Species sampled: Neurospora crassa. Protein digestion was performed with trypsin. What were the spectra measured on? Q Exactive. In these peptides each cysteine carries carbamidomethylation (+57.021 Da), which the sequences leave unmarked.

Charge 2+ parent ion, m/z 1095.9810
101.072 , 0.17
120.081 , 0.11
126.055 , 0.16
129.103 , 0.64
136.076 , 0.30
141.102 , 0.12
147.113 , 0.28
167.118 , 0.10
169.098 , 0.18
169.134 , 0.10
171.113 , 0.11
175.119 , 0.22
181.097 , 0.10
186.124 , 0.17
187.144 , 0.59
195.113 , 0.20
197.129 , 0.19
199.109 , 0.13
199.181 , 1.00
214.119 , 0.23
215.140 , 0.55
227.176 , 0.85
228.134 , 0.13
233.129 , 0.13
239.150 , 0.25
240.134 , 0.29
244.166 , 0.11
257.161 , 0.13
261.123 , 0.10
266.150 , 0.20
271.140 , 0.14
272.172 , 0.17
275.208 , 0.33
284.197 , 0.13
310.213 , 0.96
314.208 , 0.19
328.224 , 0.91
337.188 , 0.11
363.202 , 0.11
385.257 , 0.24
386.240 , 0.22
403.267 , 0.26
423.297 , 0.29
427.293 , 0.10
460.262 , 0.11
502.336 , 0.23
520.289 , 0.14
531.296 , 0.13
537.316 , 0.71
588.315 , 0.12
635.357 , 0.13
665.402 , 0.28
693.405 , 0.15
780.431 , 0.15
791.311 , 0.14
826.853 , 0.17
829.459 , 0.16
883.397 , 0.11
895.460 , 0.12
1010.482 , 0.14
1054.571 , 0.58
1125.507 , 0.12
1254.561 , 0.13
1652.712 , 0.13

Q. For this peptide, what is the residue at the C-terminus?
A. K, lysine.

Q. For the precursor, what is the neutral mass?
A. 2189.947 Da = 2 × (m/z − 1.00728).

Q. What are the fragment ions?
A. y1 +K at 147.113; y2 +K at 275.208; y3 +Q at 403.267; y4 +V at 502.336; y5 +Y at 665.402; y6 +D at 780.431; y7 +D at 895.460; y8 +D at 1010.482; y9 +D at 1125.507; y10 +E at 1254.561; b2 +II at 227.176; b3 +T at 328.224; y1-H2O at 129.103; y3-H2O at 385.257; y3-NH3 at 386.240; y14-H3PO4 at 1652.712; y14-H3PO4++ at 826.853; y15-H3PO4++ at 883.397; b3-H2O at 310.213; b4-H2O at 423.297; a2 at 199.181; int IT-CO at 187.144; int IT-H2O at 197.129; int IT at 215.140; int VQ at 228.134; int QK at 257.161; int TLV at 314.208; int ITLV at 427.293; Imm-Q at 101.072; Imm-Y at 136.076

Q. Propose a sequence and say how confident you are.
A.
1. IITLVS[Phospho]DDEDDDDYVQKK, probability 0.90

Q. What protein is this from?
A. Clockswitch protein CSW-1 (crf10-1, Q7S159), residues 270 to 287.

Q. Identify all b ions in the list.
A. b2 and b3.